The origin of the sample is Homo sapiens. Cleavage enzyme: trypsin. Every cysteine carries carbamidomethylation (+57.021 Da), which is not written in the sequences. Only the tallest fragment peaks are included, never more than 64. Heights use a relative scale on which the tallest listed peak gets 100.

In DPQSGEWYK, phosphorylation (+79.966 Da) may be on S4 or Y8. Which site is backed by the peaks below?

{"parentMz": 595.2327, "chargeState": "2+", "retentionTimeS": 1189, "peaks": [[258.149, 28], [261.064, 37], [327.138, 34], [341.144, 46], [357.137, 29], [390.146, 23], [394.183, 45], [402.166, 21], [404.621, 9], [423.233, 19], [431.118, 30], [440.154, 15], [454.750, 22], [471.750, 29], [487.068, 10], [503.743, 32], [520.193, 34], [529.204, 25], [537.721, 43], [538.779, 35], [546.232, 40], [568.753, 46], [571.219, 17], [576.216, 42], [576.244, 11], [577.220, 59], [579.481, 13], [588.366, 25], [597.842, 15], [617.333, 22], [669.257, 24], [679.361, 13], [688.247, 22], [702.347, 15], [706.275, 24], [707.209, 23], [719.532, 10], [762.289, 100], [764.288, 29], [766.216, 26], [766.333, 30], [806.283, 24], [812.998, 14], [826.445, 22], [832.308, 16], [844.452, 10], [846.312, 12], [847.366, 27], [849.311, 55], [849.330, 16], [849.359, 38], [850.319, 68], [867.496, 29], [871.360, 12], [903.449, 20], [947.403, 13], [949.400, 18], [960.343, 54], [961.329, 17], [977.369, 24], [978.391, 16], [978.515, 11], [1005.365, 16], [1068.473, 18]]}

Y8 carries the modification: DPQSGEWY(+79.97)K. Y8, not S4, is consistent with y2 at 390.146, y3 at 576.216 and y5 at 762.289.

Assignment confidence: almost certain
What each peak is: 341.144 -> b3, 390.146 -> y2, 529.204 -> y8-NH3++, 537.721 -> y8++, 576.216 -> y3, 688.247 -> y4-NH3, 762.289 -> y5, 832.308 -> y6-NH3, 849.311 -> y6, 960.343 -> y7-NH3, 977.369 -> y7